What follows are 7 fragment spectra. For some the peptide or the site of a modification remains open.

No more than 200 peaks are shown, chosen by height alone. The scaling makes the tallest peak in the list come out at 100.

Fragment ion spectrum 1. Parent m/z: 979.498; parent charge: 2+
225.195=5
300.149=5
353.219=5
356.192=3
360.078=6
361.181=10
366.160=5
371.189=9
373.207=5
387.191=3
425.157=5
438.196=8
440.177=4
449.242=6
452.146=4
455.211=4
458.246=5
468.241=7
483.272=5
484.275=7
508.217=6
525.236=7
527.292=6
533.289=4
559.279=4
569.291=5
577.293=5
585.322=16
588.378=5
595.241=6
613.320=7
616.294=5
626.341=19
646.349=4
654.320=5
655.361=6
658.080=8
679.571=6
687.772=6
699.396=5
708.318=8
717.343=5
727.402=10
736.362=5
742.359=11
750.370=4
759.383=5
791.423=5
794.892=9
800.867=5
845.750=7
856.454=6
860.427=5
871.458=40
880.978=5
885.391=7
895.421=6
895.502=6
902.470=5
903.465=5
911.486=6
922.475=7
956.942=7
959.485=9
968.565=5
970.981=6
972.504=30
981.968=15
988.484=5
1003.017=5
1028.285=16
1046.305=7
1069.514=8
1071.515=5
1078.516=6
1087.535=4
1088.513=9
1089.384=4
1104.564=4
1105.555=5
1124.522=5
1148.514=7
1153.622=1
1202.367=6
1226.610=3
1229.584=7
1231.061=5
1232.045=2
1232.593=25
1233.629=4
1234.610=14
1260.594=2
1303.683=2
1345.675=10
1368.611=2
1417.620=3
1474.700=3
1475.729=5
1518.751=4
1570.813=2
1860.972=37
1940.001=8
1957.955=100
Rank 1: LAGELELEMTPQGTLAER
Confidence: 90%
Fragment annotation: 646.349 = y_6 | 871.458 = y_8 | 972.504 = y_9 | 1232.593 = y_11 | 1345.675 = y_12 | 1474.700 = y_13 | 371.189 = b_4 | 484.275 = b_5 | 613.320 = b_6 | 1087.535 = b_10 | 1069.514 = b_10-H2O | 585.322 = a_6 | 970.981 = precursor-NH3++

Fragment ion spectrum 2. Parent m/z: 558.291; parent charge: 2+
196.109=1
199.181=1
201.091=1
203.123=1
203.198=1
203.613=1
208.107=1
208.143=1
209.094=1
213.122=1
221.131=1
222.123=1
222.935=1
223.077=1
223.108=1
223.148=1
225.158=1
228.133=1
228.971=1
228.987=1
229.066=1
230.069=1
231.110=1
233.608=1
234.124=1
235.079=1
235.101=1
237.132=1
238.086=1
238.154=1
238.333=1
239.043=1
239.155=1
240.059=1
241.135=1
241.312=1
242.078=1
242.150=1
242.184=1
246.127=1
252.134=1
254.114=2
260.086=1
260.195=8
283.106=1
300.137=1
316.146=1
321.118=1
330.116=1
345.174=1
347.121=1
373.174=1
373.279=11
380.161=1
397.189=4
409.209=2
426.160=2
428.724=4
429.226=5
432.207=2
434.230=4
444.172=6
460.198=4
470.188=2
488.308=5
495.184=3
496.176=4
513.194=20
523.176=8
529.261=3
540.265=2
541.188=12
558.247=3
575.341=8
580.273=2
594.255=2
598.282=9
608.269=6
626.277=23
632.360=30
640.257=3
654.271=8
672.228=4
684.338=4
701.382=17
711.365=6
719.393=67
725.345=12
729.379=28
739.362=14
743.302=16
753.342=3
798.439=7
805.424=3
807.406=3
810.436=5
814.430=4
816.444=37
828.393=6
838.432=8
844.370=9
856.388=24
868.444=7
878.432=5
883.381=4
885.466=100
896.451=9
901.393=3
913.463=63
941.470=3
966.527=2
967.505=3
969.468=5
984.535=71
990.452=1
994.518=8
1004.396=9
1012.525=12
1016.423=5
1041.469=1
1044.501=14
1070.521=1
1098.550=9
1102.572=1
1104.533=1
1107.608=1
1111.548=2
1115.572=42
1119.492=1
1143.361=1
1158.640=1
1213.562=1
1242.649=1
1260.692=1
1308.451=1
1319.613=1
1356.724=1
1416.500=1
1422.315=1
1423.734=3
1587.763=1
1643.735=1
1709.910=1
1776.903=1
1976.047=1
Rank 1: MVS[Dehydrated]PSGSDLLK
Confidence: 90%
Fragment annotation: 260.195 = y_2 | 373.279 = y_3 | 488.308 = y_4 | 575.341 = y_5 | 632.360 = y_6 | 719.393 = y_7 | 816.444 = y_8 | 885.466 = y_9 | 984.535 = y_10 | 300.137 = b_3 | 397.189 = b_4 | 743.302 = b_8 | 856.388 = b_9 | 969.468 = b_10 | 242.184 = y_2-H2O | 701.382 = y_7-H2O | 798.439 = y_8-H2O | 868.444 = y_9-NH3 | 434.230 = y_9-H2O++ | 966.527 = y_10-H2O | 967.505 = y_10-NH3 | 203.123 = a_2 | 828.393 = a_9 | 941.470 = a_10 | 1115.572 = precursor | 242.078 = internal GSD-H2O | 254.114 = internal S[Dehydrated]PS | 260.086 = internal GSD | 347.121 = internal SGSD | 373.174 = internal GSDL | 444.172 = internal PSGSD

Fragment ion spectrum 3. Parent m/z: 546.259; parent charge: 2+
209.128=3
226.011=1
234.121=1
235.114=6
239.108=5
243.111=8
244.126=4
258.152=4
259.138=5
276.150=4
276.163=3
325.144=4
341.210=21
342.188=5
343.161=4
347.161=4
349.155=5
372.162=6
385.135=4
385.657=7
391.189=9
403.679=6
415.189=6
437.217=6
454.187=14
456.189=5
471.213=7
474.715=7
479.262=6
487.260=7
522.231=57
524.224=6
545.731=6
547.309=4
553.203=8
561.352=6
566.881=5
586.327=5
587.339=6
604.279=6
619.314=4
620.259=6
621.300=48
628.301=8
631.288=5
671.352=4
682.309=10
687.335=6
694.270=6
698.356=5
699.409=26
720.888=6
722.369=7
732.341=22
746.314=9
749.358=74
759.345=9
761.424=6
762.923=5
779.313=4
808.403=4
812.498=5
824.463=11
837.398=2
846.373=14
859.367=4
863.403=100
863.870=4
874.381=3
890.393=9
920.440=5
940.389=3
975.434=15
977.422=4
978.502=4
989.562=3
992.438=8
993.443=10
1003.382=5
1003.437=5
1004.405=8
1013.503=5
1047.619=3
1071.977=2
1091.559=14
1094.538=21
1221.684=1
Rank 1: VENQVMDTR
Confidence: 99%
Fragment annotation: 276.163 = y_2 | 391.189 = y_3 | 522.231 = y_4 | 621.300 = y_5 | 749.358 = y_6 | 863.403 = y_7 | 992.438 = y_8 | 343.161 = b_3 | 471.213 = b_4 | 258.152 = y_2-H2O | 259.138 = y_2-NH3 | 604.279 = y_5-NH3 | 732.341 = y_6-NH3 | 846.373 = y_7-NH3 | 975.434 = y_8-NH3 | 325.144 = b_3-H2O | 454.187 = b_4-NH3

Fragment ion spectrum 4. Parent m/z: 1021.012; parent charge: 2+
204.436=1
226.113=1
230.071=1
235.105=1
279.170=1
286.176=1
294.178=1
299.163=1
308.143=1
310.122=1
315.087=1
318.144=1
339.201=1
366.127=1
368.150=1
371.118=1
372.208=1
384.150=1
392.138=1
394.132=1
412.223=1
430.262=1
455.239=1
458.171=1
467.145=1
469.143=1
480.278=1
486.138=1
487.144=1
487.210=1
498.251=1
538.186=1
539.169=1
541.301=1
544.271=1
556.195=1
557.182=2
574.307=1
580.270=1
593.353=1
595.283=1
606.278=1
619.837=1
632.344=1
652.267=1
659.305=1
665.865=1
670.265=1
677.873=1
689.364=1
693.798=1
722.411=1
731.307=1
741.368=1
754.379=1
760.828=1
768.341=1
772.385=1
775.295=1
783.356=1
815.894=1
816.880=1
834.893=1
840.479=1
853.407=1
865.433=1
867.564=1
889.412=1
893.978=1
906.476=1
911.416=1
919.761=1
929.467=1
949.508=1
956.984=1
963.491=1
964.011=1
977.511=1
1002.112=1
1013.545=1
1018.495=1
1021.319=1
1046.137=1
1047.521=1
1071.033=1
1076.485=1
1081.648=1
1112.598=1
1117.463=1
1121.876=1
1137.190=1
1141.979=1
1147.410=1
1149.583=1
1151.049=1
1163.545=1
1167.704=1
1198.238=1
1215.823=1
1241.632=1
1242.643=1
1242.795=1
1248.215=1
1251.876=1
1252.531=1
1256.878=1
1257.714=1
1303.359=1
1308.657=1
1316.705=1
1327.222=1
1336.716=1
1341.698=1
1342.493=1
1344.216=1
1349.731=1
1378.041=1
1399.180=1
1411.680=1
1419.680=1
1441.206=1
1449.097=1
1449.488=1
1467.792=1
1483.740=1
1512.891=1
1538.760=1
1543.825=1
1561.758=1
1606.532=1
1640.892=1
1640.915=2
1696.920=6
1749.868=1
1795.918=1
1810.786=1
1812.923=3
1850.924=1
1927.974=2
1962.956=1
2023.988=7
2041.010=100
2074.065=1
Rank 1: DNN[Deamidated]GTALLEFDKELSVFK
Confidence: 60%
Fragment annotation: 294.178 = y_2 | 480.278 = y_4 | 722.411 = y_6 | 1112.598 = y_9 | 1241.632 = y_10 | 677.873 = y_11++ | 1467.792 = y_12 | 1696.920 = y_15 | 906.476 = y_16++ | 963.491 = y_17++ | 1076.485 = b_10 | 1561.758 = b_14 | 1336.716 = y_11-H2O | 486.138 = b_5-NH3 | 556.195 = b_6-H2O | 557.182 = b_6-NH3 | 670.265 = b_7-NH3 | 783.356 = b_8-NH3 | 911.416 = b_9-H2O | 815.894 = b_15-H2O++ | 865.433 = b_16-H2O++ | 2041.010 = precursor

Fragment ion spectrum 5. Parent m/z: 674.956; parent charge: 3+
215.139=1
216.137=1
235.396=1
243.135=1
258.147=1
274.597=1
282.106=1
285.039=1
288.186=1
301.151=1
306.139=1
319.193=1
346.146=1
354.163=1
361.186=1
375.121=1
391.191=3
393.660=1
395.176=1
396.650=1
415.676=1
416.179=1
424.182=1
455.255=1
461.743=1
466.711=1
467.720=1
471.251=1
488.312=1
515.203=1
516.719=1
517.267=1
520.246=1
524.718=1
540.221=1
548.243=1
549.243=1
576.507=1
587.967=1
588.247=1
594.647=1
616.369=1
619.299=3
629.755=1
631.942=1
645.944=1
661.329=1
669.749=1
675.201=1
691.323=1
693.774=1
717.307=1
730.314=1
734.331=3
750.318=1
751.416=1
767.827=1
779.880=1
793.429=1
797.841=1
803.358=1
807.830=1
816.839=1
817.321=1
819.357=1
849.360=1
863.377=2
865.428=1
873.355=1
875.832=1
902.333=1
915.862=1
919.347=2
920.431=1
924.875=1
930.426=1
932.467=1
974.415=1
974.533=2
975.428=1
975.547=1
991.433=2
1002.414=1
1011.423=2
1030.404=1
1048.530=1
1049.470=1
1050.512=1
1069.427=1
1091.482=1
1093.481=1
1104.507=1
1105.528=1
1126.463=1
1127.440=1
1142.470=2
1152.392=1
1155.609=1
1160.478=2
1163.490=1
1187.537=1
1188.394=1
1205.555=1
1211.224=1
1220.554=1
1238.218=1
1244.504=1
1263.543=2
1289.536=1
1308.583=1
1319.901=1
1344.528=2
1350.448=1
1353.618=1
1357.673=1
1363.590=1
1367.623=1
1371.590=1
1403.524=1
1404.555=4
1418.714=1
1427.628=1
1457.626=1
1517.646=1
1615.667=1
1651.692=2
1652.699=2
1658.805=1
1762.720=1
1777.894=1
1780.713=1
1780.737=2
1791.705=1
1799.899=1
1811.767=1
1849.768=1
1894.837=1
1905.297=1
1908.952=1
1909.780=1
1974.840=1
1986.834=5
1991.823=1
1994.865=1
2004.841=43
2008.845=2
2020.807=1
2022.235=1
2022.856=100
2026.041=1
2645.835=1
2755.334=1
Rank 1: ELEGHISDLQEDLDSER + a calcium ion in place of two protons (+37.947 Da) (site open)
Confidence: 90%
Fragment annotation: 391.191 = y_3 | 619.299 = y_5 | 734.331 = y_6 | 863.377 = y_7 | 991.433 = y_8 | 1104.507 = y_9 | 1344.528 = y_11 | 1457.626 = y_12 | 797.841 = y_13++ | 1651.692 = y_14 | 1780.737 = y_15 | 631.942 = y_16+++ | 243.135 = b_2 | 919.347 = b_8 | 516.719 = b_9++ | 1160.478 = b_10 | 1289.536 = b_11 | 1404.555 = b_12 | 1517.646 = b_13 | 816.839 = b_14++ | 924.875 = b_16++ | 301.151 = y_5-H2O++ | 717.307 = y_6-NH3 | 974.415 = y_8-NH3 | 1762.720 = y_15-H2O | 354.163 = b_3-H2O | 548.243 = b_5-H2O | 661.329 = b_6-H2O | 1142.470 = b_10-H2O | 693.774 = b_12-H2O++ | 750.318 = b_13-H2O++ | 1615.667 = b_14-NH3 | 807.830 = b_14-H2O++ | 915.862 = b_16-H2O++ | 215.139 = a_2 | 2022.856 = precursor | 1652.699 = y_14 isotope

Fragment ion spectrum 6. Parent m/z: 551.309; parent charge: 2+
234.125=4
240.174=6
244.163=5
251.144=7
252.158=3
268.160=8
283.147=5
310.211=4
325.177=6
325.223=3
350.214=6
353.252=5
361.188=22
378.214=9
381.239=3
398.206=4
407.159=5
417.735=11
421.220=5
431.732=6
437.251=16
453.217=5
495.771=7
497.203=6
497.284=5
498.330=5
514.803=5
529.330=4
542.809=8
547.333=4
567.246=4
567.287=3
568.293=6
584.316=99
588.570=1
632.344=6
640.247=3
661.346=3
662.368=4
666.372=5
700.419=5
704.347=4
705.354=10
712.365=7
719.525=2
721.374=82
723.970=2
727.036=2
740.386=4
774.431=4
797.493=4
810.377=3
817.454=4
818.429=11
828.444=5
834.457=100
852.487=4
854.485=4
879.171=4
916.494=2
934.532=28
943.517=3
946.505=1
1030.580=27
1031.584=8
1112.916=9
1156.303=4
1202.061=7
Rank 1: APVLHFYVR
Confidence: 99%
Fragment annotation: 437.251 = y_3 | 584.316 = y_4 | 721.374 = y_5 | 361.188 = y_5++ | 834.457 = y_6 | 417.735 = y_6++ | 1030.580 = y_8 | 268.160 = b_3 | 828.444 = b_7 | 567.287 = y_4-NH3 | 704.347 = y_5-NH3 | 916.494 = y_7-NH3 | 240.174 = a_3 | 542.809 = precursor-NH3++ | 310.211 = internal PVL | 350.214 = internal VLH | 497.284 = internal VLHF | 1031.584 = y_8 isotope

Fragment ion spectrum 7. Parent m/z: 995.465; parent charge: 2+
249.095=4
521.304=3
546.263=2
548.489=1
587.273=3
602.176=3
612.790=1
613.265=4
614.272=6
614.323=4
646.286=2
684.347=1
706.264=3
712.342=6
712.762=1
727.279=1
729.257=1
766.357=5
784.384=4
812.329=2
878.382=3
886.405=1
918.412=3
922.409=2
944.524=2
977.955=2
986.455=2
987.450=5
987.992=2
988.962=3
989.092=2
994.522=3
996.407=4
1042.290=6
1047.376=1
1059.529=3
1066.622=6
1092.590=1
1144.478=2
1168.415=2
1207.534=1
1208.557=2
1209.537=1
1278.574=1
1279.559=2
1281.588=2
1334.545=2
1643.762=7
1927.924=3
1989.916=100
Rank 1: none found

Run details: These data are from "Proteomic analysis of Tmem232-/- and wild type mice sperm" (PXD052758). organism=Mus musculus. Cleavage enzyme: trypsin. Instrument: timsTOF Pro. Fragments with a clear isotope pattern were recalculated as singly charged ions.